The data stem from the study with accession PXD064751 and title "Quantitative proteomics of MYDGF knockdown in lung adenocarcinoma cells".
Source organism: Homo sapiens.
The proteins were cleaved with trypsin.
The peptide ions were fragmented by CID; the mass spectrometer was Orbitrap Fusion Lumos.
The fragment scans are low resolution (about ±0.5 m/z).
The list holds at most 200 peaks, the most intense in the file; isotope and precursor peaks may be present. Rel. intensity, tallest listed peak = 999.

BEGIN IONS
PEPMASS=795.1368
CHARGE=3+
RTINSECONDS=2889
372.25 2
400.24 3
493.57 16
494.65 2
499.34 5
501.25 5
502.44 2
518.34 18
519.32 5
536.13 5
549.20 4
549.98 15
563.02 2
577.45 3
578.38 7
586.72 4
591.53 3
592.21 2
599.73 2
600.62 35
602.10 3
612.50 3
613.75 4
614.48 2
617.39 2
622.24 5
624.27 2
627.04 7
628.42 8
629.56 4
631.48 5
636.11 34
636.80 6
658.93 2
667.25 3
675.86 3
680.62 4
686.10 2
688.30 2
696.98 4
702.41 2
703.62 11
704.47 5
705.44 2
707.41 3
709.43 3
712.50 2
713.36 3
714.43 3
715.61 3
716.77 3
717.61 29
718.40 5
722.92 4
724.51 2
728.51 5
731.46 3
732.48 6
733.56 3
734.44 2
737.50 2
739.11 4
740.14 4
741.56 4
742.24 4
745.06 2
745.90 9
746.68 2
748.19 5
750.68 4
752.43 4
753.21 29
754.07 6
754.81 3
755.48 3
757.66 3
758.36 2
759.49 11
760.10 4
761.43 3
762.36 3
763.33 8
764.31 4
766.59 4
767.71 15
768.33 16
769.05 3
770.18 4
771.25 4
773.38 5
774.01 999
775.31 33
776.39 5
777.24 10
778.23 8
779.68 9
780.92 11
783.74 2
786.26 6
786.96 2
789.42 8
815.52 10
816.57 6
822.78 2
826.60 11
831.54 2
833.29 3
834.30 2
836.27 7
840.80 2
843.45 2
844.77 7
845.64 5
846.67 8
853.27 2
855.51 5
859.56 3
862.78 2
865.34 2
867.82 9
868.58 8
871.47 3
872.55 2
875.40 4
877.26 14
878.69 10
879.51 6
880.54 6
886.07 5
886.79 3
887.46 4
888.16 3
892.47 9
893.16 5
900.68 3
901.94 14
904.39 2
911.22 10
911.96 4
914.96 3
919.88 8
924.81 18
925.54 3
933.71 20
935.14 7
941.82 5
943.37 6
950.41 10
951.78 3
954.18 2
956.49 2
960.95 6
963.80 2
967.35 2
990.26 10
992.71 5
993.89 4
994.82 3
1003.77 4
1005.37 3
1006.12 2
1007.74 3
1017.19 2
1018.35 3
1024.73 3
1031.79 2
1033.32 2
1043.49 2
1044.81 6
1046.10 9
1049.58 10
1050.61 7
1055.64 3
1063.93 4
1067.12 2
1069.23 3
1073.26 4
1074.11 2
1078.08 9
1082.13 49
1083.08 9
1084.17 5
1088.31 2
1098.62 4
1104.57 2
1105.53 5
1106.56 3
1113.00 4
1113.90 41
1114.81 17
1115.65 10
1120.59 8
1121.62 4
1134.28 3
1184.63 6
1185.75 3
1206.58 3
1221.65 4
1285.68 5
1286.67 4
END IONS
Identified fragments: 600.62 = b7^2 | 636.11 = b8^2 | 717.61 = b9^2 | 753.21 = b10^2 | 933.71 = b13^2
Candidates, best first:
#1 [TMT6plex]-GLVEK[TMT6plex]LTAYAM[Oxidation]TIPFVR	0.99
PTMs: a TMT 6/10/11-plex tag on the N-terminus, a TMT 6/10/11-plex tag on K5 and oxidation on M11 | Formula: C105[13C]8H185N23[15N]2O28S | Intensity explained: 7% | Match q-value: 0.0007 | Protein: Trifunctional enzyme subunit alpha, mitochondrial (HADHA, P40939) | Species: Homo sapiens | Precursor neutral mass: 2382.389 Da | Order not fixed by the main ion series: G1-T7, M11-I13, P14-R17